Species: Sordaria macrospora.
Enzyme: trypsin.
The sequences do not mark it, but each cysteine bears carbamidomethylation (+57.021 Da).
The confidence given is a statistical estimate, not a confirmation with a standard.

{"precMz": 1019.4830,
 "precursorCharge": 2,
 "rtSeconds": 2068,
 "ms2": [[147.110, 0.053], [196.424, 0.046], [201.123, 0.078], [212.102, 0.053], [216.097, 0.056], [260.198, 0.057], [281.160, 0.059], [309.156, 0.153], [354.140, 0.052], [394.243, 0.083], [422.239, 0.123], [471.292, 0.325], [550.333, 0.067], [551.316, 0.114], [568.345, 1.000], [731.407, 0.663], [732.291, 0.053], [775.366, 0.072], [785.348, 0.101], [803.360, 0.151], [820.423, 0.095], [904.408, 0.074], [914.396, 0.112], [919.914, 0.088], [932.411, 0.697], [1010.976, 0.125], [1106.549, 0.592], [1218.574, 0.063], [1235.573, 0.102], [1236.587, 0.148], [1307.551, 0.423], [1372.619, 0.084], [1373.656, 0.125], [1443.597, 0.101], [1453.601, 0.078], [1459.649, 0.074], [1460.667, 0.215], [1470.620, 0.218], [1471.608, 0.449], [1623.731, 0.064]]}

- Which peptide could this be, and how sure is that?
  VTSQYSHEPYDYPPNIK - high

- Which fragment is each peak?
  y_1 = 147.110, y_2 = 260.198, y_4 = 471.292, y_5 = 568.345, y_6 = 731.407, y_9 = 1106.549, b_2 = 201.123, b_7 = 803.360, b_8 = 932.411, b_11 = 1307.551, b_12 = 1470.620, y_5-NH3 = 551.316, y_10-NH3 = 1218.574, b_8-H2O = 914.396, a_8 = 904.408, PN internal = 212.102, SQ internal = 216.097, PPN internal = 309.156, SHE internal = 354.140, PPNI internal = 422.239

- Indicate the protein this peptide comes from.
  BAR domain-containing protein (SMACR_12585, A0A8S9A0N5), residues 66 to 82.

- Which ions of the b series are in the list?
  b2, b7, b8, b11 and b12.

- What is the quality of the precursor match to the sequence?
  The calculated m/z equals 1019.4813; accordingly, the error equals +1.7 ppm.

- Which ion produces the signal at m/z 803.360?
  m/z 803.360 corresponds to b_7, i.e. the first 7 residues (VTSQYSH), charge 1+.